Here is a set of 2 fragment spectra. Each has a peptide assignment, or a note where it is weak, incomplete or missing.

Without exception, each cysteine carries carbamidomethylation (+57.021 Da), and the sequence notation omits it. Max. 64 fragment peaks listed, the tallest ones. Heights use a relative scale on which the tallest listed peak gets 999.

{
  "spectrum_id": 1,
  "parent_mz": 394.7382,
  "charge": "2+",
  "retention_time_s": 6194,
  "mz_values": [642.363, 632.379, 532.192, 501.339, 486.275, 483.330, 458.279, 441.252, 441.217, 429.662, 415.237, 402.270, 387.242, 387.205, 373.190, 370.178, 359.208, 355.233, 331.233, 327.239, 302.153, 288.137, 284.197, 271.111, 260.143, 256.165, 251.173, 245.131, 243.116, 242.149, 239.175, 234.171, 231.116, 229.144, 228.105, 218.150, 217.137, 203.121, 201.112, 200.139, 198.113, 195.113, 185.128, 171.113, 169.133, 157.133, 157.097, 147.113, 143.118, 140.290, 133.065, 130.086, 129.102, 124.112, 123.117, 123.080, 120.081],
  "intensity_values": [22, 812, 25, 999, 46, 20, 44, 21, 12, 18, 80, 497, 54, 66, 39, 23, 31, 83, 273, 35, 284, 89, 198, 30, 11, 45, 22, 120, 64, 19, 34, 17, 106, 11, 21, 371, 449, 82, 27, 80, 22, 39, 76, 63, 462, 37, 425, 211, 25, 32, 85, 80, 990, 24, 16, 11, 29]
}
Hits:
1. [Carbamyl]-LMVALAK (80%)
Annotated peaks: {"147.113": "y1", "218.150": "y2", "331.233": "y3", "402.270": "y4", "501.339": "y5", "251.173": "y5^2", "632.379": "y6", "157.097": "b1", "288.137": "b2", "387.205": "b3", "642.363": "b6", "130.086": "y1-NH3", "200.139": "y2-H2O", "129.102": "a1", "260.143": "a2", "359.208": "a3", "143.118": "int VA-CO", "157.133": "int AL-CO", "171.113": "int VA", "185.128": "int AL", "203.121": "int MV-CO", "231.116": "int MV", "256.165": "int ALA", "284.197": "int VAL", "302.153": "int MVA", "355.233": "int VALA", "415.237": "int MVAL"}

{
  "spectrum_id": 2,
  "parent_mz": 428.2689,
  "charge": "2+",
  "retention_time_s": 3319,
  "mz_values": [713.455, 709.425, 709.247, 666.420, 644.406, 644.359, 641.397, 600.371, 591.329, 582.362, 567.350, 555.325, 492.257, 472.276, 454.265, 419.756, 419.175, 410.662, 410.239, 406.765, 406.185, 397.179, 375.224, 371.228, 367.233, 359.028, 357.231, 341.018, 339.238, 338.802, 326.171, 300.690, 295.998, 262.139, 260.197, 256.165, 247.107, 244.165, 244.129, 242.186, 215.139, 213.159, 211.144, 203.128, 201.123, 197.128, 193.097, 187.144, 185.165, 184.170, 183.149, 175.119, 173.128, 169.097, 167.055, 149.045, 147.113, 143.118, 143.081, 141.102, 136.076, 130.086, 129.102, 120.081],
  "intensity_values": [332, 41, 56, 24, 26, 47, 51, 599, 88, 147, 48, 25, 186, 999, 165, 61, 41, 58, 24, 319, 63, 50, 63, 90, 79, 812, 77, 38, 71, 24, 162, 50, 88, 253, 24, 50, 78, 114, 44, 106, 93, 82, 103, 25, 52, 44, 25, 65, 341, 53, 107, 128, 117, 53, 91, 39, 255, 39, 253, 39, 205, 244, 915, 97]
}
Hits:
1. [Carbamyl]-VILKPDK (80%)
2. [Carbamyl]-VIKLPDK (10%)
Annotated peaks (first sequence): {"147.113": "y1", "262.139": "y2", "600.371": "y5", "300.690": "y5^2", "713.455": "y6", "357.231": "y6^2", "143.081": "b1", "256.165": "b2", "709.425": "b6", "129.102": "y1-H2O", "130.086": "y1-NH3", "244.129": "y2-H2O", "582.362": "y5-H2O", "419.756": "precursor-NH3^2", "339.238": "int LKP", "454.265": "int LKPD"}

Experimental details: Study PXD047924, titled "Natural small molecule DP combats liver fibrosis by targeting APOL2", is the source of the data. Derived from Homo sapiens. Proteins were cut into peptides with trypsin. Which instrument and fragmentation? Q Exactive and HCD.